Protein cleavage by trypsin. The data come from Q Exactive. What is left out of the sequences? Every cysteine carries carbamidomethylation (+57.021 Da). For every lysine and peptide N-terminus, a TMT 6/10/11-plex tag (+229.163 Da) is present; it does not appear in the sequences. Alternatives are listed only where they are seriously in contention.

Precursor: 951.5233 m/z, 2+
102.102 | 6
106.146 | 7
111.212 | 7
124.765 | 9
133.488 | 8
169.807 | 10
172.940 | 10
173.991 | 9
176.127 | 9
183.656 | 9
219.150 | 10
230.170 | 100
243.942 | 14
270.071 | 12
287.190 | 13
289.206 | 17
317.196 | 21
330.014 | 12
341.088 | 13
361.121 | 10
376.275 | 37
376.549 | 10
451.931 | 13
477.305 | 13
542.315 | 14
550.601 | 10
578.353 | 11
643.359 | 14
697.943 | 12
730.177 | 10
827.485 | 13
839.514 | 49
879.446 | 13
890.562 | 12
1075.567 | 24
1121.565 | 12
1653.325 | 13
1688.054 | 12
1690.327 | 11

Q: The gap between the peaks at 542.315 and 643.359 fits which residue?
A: Difference 101.044, in line with threonine (T) (residue mass 101.048).

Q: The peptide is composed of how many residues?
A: The peptide is 14 residues long.

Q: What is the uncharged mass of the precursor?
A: 1901.032 Da [(m/z − 1.00728) × 2].

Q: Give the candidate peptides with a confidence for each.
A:
1. SPQTLAPVGEDAMK | very strong, 99%

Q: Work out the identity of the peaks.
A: 230.170 intact tag; 289.206 a(1); 376.275 y(1); 542.315 b(3); 578.353 y(3); 643.359 b(4); 827.485 b(6); 879.446 y(6); 1075.567 y(8)

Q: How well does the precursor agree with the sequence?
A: Calc. m/z 951.5240, error -0.7 ppm.